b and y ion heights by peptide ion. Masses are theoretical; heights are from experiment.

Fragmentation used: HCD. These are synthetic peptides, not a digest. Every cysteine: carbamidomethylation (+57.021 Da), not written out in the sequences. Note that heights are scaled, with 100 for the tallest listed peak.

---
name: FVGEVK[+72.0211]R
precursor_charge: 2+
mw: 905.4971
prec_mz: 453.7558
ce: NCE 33
mz: [175.119,247.144,304.166,375.235,474.303,603.346,660.367,759.436]
RelativeIntensity: [24,6,1,4,12,3,100,14]
assignment: ["y1","b2","b3","y2","y3","y4","y5","y6"]

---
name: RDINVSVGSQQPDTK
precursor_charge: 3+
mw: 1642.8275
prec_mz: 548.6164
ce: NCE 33
mz: [147.113,248.160,250.135,272.135,299.669,343.185,363.187,385.219,402.198,421.230,460.240,499.262,573.293,588.299,598.331,685.363,716.357,784.431,803.389,841.453,860.411,928.485,959.479,1046.511,1056.543]
RelativeIntensity: [26,35,5,8,4,9,10,15,2,4,93,97,2,10,65,75,9,24,20,13,100,3,27,7,4]
assignment: ["y1","y2","b4++","b2","b5++","b6++","y3","b3","y7++","b8++","y4","b4","y11++","y5","b5","b6","y6","b7","y7","b8","y8","b9","y9","y10","b10"]

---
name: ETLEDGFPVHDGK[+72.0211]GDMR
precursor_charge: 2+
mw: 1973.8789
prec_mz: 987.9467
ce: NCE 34
mz: [175.119,231.098,306.159,344.182,478.208,494.219,592.280,645.273,665.814,694.325,735.345,816.360,850.372,987.431,1086.500,1183.552,1240.548,1330.621,1387.642,1502.669,1631.712,1669.734]
RelativeIntensity: [23,18,84,7,5,21,24,4,3,4,62,3,24,24,10,100,3,6,17,10,4,4]
assignment: ["y1","b2","y2","b3","y4","y8++","y10++","b6","y11++","y12++","y6","y14++","y7","y8","y9","y10","b11","y11","y12","y13","y14","b15"]

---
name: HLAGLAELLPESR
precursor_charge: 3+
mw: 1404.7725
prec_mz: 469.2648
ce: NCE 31
mz: [175.119,190.108,244.627,251.150,262.151,282.169,322.187,346.690,379.209,391.194,403.232,488.246,492.293,563.330,601.330,692.373,714.414,805.457,843.457,918.541]
RelativeIntensity: [24,1,25,12,26,3,5,2,6,10,1,100,10,11,13,51,6,19,1,1]
assignment: ["y1","b4++","y4++","b2","y2","b6++","b3","b7++","b4","y3","b8++","y4","b5","b6","y5","b7","y6","b8","y7","b9"]

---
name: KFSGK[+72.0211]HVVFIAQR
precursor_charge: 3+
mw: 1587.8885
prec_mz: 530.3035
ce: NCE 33
mz: [175.119,374.215,379.203,428.737,485.285,487.299,620.340,634.367,657.370,730.904,733.436,757.399,832.504,969.563]
RelativeIntensity: [100,13,30,21,13,35,11,59,19,20,92,26,32,15]
assignment: ["y1","y3","b6++","b7++","y8++","y4","b5","y5","y11++","y12++","y6","b6","y7","y8"]

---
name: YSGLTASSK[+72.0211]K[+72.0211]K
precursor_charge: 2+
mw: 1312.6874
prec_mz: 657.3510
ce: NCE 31
mz: [147.113,251.103,308.124,347.229,421.208,447.251,547.345,575.819,593.293,634.377,721.409,792.446,893.494,967.473,1006.578,1063.599,1150.631]
RelativeIntensity: [24,38,45,22,7,10,8,2,9,25,47,67,100,2,10,42,14]
assignment: ["y1","b2","b3","y2","b4","y7++","y3","y10++","b6","y4","y5","y6","y7","b9","y8","y9","y10"]

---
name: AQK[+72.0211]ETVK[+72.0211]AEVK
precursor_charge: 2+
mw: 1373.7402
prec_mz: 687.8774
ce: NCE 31
mz: [147.113,200.103,246.181,373.226,375.224,400.219,423.750,446.261,465.251,500.769,529.262,565.290,588.330,630.309,646.377,652.359,729.378,745.445,846.493,929.494,975.536,1000.531,1129.573,1175.652,1228.642]
RelativeIntensity: [38,98,32,1,20,80,1,40,1,3,12,2,33,6,63,11,5,30,100,1,100,1,1,93,1]
assignment: ["y1","b2","y2","y6++","y3","b3","y7++","y4","b7++","b8++","b4","b9++","y9++","b5","y5","y10++","b6","y6","y7","b7","y8","b8","b9","y9","b10"]

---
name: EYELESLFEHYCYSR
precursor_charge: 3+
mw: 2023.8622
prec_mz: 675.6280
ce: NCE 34
mz: [175.119,213.111,262.151,293.113,422.156,425.214,443.187,507.709,581.243,585.245,637.785,681.301,745.822,748.308,802.364,866.885,885.367,1014.410,1161.478,1361.594]
RelativeIntensity: [71,23,9,27,12,22,56,13,57,62,18,67,44,100,15,22,98,95,78,22]
assignment: ["y1","y3++","y2","b2","b3","y3","y6++","y7++","y8++","y4","y9++","y10++","y11++","y5","y12++","y13++","y6","y7","y8","y10"]

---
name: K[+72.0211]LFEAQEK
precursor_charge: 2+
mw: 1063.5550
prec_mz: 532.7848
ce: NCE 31
mz: [147.113,276.155,314.207,376.185,404.214,432.727,461.276,475.251,590.318,604.294,661.356,751.362,864.446,918.457]
RelativeIntensity: [56,8,26,2,8,1,6,33,2,20,8,100,30,1]
assignment: ["y1","y2","b2","y6++","y3","y7++","b3","y4","b4","y5","b5","y6","y7","b7"]

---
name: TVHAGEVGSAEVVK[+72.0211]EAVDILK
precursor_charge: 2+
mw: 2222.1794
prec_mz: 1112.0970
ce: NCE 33
mz: [147.113,201.123,260.197,338.182,373.281,409.219,466.241,488.308,569.280,587.376,595.283,658.413,694.352,783.394,787.456,909.442,987.572,1012.039,1038.485,1086.641,1137.553,1185.709,1236.622,1436.738,1529.842,1565.781,1628.911,1814.975,1886.012]
RelativeIntensity: [21,11,25,100,11,28,12,25,6,10,43,14,22,7,19,12,19,18,24,16,24,6,38,6,27,8,11,12,9]
assignment: ["y1","b2","y2","b3","y3","b4","b5","y4","b12++","y5","b6","y6","b7","b15++","y7","b10","y8","y19++","b11","y9","b12","y10","b13","b14","y14","b15","y15","y17","y18"]

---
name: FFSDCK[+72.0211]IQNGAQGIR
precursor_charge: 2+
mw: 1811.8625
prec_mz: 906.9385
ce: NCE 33
mz: [175.119,288.203,295.144,345.224,473.283,497.203,544.320,601.342]
RelativeIntensity: [37,6,29,19,6,9,10,100]
assignment: ["y1","y2","b2","y3","y4","b4","y5","y6"]

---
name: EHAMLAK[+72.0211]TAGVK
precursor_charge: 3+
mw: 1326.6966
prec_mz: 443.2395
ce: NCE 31
mz: [147.113,152.105,187.624,235.097,238.147,246.181,267.109,303.203,338.146,338.205,373.724,374.240,427.215,469.186,475.287,477.739,531.305,541.769,582.270,653.308,675.404,746.441,853.424,859.525,954.471,1082.530]
RelativeIntensity: [41,1,1,3,5,8,27,29,48,17,6,42,3,43,100,1,1,1,43,33,45,20,5,2,1,1]
assignment: ["y1","y3++","y4++","b4++","y5++","y2","b2","y3","b3","y6++","y7++","y4","b7++","b4","y5","b8++","y10++","b10++","b5","b6","y6","y7","b7","y8","b8","b10"]